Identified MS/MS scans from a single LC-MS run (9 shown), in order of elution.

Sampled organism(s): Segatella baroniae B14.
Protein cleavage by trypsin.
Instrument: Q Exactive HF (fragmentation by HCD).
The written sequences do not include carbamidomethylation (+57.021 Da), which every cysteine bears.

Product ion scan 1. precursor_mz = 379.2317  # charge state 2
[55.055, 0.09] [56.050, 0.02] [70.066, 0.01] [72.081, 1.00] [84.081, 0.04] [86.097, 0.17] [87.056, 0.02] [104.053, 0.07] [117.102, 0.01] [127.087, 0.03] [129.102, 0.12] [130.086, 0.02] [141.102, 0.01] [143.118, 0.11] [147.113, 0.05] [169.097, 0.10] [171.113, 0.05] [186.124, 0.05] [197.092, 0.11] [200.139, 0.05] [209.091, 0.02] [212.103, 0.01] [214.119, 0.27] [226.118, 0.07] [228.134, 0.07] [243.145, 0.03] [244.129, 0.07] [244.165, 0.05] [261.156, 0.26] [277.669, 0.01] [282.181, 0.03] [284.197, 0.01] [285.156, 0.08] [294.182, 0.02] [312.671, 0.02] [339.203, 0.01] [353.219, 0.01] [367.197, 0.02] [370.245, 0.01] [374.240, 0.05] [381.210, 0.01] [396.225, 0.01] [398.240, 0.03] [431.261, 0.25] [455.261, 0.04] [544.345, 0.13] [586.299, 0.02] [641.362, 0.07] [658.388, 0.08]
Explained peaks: immonium V 72.081, immonium K-NH3 84.081, immonium L/I 86.097, immonium N 87.056, y1-H2O 129.102, y1-NH3 130.086, int(IG-CO) 143.118, y1 147.113, int(IG) 171.113, a2 186.124, b2-NH3 197.092, int(NI-CO) 200.139, b2 214.119, int(NI) 228.134, y2-H2O 243.145, y2-NH3 244.129, y2 261.156, int(IGI) 284.197, int(NIG) 285.156, b4-NH3 367.197, y3 374.240, int(NIGI) 398.240, y4 431.261, y5 544.345, y6-NH3 641.362, y6 658.388
Matches: {"VNIGINK": 0.99}
Theoretical neutral mass: 756.4494 Da

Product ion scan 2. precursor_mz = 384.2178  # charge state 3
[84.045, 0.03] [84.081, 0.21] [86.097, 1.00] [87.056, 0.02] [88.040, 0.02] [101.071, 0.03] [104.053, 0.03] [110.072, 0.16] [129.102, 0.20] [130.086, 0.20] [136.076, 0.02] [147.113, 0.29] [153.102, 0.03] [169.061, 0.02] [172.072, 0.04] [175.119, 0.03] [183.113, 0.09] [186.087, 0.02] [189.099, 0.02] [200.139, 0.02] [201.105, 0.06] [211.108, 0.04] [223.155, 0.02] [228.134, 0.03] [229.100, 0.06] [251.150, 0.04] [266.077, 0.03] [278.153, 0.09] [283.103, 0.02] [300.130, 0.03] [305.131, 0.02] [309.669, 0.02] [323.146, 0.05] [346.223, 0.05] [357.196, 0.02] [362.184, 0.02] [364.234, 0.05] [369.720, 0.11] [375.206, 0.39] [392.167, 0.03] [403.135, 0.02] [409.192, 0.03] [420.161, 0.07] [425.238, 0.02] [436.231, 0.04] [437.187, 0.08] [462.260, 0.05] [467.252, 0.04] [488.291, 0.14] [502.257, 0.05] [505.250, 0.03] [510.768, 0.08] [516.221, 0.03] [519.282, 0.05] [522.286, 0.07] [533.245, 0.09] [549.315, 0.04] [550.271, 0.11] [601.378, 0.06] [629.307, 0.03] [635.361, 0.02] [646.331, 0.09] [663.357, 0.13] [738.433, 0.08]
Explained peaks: immonium Q-NH3 84.045, immonium K-NH3 84.081, immonium L/I 86.097, immonium N 87.056, immonium Q 101.071, immonium M 104.053, immonium H 110.072, y1-H2O 129.102, y1-NH3 130.086, y1 147.113, int(NG) 172.072, int(GQ) 186.087, a2 200.139, int(PM-CO) 201.105, b2-NH3 211.108, int(HI-CO) 223.155, b2 228.134, int(PM) 229.100, int(HI) 251.150, y2 278.153, int(NGQ) 300.130, int(GQH) 323.146, y3-H2O 357.196, int(HIL) 364.234, y6^2 369.720, y3 375.206, y7-NH3^2 425.238, int(GQHI) 436.231, int(NGQH) 437.187, y8^2 462.260, y4 488.291, y9-NH3^2 510.768, y9^2 519.282, b5-NH3 533.245, b5 550.271, y5 601.378, a6 635.361, b6-NH3 646.331, b6 663.357, y6 738.433
Matches: {"LNGQHILPMK": 0.99}
Theoretical neutral mass: 1149.6328 Da

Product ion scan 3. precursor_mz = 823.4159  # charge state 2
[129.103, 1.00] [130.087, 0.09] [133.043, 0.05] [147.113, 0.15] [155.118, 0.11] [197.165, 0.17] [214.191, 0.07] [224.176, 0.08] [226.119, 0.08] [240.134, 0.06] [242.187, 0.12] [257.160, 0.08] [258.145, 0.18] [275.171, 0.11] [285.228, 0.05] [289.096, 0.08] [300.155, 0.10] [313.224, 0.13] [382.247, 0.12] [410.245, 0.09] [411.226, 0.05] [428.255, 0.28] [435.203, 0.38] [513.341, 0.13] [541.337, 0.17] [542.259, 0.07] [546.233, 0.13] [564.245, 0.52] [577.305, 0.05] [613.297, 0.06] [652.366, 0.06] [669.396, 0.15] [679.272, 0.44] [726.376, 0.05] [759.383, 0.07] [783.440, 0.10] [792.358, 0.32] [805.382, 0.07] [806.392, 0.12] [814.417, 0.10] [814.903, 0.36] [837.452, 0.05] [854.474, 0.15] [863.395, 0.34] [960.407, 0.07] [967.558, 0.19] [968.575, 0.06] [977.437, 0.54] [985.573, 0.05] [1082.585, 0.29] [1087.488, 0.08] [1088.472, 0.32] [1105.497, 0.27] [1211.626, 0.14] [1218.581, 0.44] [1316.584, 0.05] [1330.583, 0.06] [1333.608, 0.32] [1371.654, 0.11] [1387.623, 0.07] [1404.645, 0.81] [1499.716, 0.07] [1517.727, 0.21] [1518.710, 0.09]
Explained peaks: y1-H2O 129.103, y1-NH3 130.087, immonium C(cam) 133.043, y1 147.113, a2 214.191, b2-H2O 224.176, b2 242.187, y2-H2O 257.160, y2-NH3 258.145, y2 275.171, a3 285.228, int(CQ) 289.096, int(IAD) 300.155, b3 313.224, b4-NH3 411.226, b4 428.255, y3 435.203, a5 513.341, b5 541.337, y4-H2O 546.233, y4 564.245, b6-NH3 652.366, b6 669.396, y5 679.272, b7 783.440, y6 792.358, precursor-H2O^2 814.417, precursor-NH3^2 814.903, b8-NH3 837.452, b8 854.474, y7 863.395, y8-NH3 960.407, b9 967.558, y8 977.437, b10 1082.585, y9-H2O 1087.488, y9-NH3 1088.472, y9 1105.497, b11 1211.626, y10 1218.581, y11-NH3 1316.584, y11 1333.608, b12 1371.654, y12-NH3 1387.623, y12 1404.645, b13 1499.716, y13 1517.727
Matches: {"KIADLQNALDECQK": 0.99}
Theoretical neutral mass: 1644.8141 Da

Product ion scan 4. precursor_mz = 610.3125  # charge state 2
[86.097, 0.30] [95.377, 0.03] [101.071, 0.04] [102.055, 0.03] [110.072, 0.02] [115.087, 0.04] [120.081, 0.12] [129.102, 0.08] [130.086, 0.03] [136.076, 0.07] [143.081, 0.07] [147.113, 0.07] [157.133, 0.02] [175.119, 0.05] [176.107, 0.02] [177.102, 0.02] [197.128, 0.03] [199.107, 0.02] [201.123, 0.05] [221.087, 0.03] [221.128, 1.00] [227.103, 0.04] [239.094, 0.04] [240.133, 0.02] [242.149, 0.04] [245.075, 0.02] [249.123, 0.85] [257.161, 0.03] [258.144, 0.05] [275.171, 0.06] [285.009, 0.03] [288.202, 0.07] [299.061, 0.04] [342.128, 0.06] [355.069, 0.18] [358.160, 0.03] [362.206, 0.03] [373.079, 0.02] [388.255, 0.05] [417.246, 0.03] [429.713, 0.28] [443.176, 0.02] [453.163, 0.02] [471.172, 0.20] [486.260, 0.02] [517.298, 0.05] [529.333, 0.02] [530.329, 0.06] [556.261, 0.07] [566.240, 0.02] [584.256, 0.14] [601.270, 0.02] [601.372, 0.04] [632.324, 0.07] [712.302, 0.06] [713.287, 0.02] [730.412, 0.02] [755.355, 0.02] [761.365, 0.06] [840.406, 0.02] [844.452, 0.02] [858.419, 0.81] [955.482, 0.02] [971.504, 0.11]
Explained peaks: immonium L/I 86.097, immonium Q 101.071, immonium E 102.055, immonium F 120.081, y1-H2O 129.102, y1-NH3 130.086, y1 147.113, int(PE-CO) 199.107, a2 221.128, int(PE) 227.103, int(IQ) 242.149, int(ED) 245.075, b2 249.123, y2-H2O 257.161, y2-NH3 258.144, y2 275.171, int(PED) 342.128, int(DEI) 358.160, b3 362.206, y3 388.255, y7^2 429.713, int(PEDE) 471.172, y8^2 486.260, y4 517.298, int(PEDEI) 584.256, y5 632.324, y6 761.365, y7-H2O 840.406, y7 858.419, y8 971.504
Matches: {"TFIPEDEIQK": 0.99}
Theoretical neutral mass: 1218.6132 Da

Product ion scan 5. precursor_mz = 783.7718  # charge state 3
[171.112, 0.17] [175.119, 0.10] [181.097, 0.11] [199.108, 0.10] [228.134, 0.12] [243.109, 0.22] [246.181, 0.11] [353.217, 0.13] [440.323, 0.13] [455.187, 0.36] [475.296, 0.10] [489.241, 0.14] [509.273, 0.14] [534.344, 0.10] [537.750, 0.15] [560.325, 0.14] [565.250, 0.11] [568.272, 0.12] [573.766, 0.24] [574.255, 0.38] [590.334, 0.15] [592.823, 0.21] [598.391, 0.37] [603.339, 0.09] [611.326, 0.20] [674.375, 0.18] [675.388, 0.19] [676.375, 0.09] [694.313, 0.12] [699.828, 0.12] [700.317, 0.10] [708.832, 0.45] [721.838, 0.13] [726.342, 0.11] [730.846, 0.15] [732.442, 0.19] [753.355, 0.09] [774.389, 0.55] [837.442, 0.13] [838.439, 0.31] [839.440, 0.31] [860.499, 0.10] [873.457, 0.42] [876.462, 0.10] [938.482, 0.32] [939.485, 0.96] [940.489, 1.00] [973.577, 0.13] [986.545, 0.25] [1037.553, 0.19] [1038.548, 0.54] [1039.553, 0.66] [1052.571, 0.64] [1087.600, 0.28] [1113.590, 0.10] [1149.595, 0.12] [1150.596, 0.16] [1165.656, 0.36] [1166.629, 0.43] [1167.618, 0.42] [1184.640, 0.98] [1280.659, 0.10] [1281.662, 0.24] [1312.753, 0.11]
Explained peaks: int(AGN) 243.109, b4 440.323, int(PAGND) 455.187, int(PAGNDL) 568.272, y10^2 592.823, b6 598.391, y5 611.326, y6 774.389, y7 873.457, y16^2 876.462, y8 986.545, b11 1052.571, b12 1165.656, y10-H2O 1166.629, y10-NH3 1167.618, y10 1184.640
Matches: {"KVVISAPAGNDLPTIVYNVNHK": 0.90}
Theoretical neutral mass: 2348.2852 Da

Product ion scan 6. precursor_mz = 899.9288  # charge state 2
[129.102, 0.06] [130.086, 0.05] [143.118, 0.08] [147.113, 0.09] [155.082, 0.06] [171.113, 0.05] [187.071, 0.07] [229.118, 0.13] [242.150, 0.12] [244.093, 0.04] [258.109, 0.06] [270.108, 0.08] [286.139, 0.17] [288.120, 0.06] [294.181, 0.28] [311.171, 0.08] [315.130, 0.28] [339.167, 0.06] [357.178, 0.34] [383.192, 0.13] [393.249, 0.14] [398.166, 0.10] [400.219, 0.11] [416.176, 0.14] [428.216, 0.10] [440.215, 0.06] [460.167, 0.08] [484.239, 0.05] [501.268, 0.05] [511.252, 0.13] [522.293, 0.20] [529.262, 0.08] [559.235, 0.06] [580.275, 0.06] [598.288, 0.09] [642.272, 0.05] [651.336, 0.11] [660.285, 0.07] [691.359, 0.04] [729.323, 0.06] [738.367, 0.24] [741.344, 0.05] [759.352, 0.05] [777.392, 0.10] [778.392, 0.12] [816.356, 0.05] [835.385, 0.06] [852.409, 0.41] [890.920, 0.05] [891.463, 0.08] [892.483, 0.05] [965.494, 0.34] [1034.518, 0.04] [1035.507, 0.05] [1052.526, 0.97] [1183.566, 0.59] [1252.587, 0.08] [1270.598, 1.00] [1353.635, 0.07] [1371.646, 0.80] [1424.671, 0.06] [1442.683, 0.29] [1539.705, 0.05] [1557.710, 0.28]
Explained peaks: y1-H2O 129.102, y1-NH3 130.086, int(GI-CO) 143.118, y1 147.113, int(GI) 171.113, int(DA) 187.071, int(ID) 229.118, b3 242.150, int(DAT-H2O) 270.108, int(GID) 286.139, int(DAT) 288.120, y2 294.181, b4-H2O 339.167, b4 357.178, y3 393.249, a5 400.219, b5 428.216, int(NSEE) 460.167, a6 501.268, b6-H2O 511.252, y4 522.293, b6 529.262, b7-H2O 598.288, y5 651.336, b8-H2O 729.323, y6 738.367, b9-H2O 816.356, y7-NH3 835.385, y7 852.409, precursor-H2O^2 890.920, y8 965.494, y9-H2O 1034.518, y9-NH3 1035.507, y9 1052.526, y10 1183.566, y11-H2O 1252.587, y11 1270.598, y12-H2O 1353.635, y12 1371.646, y13-H2O 1424.671, y13 1442.683, y14-H2O 1539.705, y14 1557.710
Matches: {"AGIDATSMSLNSEEVFK": 0.99}
Theoretical neutral mass: 1797.8455 Da

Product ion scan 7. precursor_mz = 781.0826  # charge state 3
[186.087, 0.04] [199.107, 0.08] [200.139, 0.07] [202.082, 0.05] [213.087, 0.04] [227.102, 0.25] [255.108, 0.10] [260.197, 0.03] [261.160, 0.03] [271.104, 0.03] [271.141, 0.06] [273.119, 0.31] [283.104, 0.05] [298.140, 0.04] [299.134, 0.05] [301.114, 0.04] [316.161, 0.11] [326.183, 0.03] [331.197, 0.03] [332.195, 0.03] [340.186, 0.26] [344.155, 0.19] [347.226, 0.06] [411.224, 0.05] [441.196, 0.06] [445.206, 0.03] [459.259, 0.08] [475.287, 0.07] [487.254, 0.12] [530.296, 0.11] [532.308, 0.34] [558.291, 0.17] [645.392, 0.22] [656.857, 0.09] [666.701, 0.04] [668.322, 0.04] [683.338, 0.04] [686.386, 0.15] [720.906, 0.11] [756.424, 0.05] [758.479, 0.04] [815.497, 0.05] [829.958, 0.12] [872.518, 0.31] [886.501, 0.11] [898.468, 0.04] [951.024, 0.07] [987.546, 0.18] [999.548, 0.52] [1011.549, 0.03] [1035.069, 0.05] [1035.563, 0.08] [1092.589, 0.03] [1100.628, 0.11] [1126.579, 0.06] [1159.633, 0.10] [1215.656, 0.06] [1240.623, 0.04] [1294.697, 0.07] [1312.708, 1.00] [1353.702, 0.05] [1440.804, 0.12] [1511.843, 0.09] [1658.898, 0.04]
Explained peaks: int(NA) 186.087, int(PE-CO) 199.107, int(AK) 200.139, int(SN) 202.082, int(PD) 213.087, int(PE) 227.102, b3-H2O 255.108, y2 260.197, int(LF) 261.160, b3 273.119, int(APE) 298.140, a4 316.161, int(LFA) 332.195, int(PEL) 340.186, b4 344.155, y3 347.226, int(APEL) 411.224, int(PDID) 441.196, y5 475.287, int(PELF) 487.254, y6 532.308, int(PELFA) 558.291, y7 645.392, y14^2 656.857, b7 683.338, int(PELFAK) 686.386, y15^2 720.906, y16^2 756.424, y8 758.479, y9 815.497, y17^2 829.958, y10 872.518, y18^2 886.501, y19^2 951.024, y11 987.546, y20^2 999.548, y21^2 1035.069, y21^2 iso1 1035.563, y12 1100.628, b11 1126.579, y13 1215.656, y14-H2O 1294.697, y14 1312.708, y15 1440.804, y16 1511.843, y17 1658.898
Matches: {"ASNAPELFAKPDIDGGLIGGASLK": 0.99}
Theoretical neutral mass: 2340.2325 Da

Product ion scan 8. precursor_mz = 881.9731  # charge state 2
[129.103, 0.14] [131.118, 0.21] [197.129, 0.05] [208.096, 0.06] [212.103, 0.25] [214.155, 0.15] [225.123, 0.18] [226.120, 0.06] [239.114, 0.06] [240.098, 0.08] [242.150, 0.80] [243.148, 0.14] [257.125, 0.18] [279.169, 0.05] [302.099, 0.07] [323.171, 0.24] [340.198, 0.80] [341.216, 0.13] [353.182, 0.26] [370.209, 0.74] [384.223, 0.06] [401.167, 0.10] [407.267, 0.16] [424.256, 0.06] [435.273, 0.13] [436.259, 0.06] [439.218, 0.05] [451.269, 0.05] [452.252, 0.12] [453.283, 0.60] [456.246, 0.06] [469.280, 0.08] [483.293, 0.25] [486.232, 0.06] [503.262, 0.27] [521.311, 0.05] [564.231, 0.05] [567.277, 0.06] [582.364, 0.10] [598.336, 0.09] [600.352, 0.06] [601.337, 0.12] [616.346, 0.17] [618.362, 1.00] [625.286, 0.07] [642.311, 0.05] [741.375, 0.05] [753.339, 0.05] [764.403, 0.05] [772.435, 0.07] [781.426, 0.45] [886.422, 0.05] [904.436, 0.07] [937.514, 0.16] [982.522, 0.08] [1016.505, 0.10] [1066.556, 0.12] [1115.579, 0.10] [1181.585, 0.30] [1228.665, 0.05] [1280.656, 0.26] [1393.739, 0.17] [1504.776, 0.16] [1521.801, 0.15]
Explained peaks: int(PN) 212.103, a2 214.155, b2-NH3 225.123, b2 242.150, int(QQ) 257.125, y2 279.169, int(DEG) 302.099, int(PNK) 340.198, b3-NH3 353.182, b3 370.209, int(VDEG) 401.167, y3 407.267, int(PNKL) 453.283, int(QLVD) 456.246, int(QQLV) 469.280, b4 483.293, int(YPNK) 503.262, y4 521.311, b5 582.364, y5-NH3 601.337, y5 618.362, y6-NH3 764.403, y6 781.426, y8 937.514, b9 982.522, y9 1066.556, y10 1181.585, y11 1280.656, y12 1393.739, y13-NH3 1504.776, y13 1521.801
Matches: {"IQQLVDEGVYPNKLF": 0.99}
Theoretical neutral mass: 1761.9301 Da

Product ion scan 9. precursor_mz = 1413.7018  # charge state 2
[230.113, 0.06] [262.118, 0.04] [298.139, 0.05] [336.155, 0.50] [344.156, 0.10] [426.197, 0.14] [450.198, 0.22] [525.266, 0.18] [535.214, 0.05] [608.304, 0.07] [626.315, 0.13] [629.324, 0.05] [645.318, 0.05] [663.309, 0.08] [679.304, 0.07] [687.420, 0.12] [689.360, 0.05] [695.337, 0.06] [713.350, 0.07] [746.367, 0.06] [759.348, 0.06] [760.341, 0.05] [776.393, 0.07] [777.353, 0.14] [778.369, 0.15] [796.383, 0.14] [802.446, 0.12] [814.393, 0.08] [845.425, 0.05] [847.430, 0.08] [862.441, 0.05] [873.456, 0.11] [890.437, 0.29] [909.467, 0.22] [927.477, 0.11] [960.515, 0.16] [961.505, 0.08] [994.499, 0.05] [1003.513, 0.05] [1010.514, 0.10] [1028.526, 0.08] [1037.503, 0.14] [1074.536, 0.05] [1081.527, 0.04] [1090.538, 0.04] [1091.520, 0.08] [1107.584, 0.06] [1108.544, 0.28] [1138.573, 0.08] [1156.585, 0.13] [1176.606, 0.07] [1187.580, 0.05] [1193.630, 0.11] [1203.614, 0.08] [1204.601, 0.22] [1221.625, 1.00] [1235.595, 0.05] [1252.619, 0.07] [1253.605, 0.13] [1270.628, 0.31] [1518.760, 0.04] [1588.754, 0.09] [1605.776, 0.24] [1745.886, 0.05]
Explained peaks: int(TQ) 230.113, b2 262.118, int(PAE) 298.139, y3 336.155, int(TQN) 344.156, int(PAEQ) 426.197, y4 450.198, int(PAEQV) 525.266, b5 535.214, int(PAEQVT) 626.315, b6 663.309, y6 679.304, b7-H2O 759.348, b7 777.353, a8 862.441, b8 890.437, b9 1037.503, b10-H2O 1090.538, b10-NH3 1091.520, b10 1108.544, a11 1193.630, b11-H2O 1203.614, b11-NH3 1204.601, b11 1221.625, b14 1518.760, y15-NH3 1588.754, y15 1605.776, b16 1745.886
Matches: {"NFSADKNIFAIPAEQVTSTITQNPGY": 0.99}
Theoretical neutral mass: 2825.3872 Da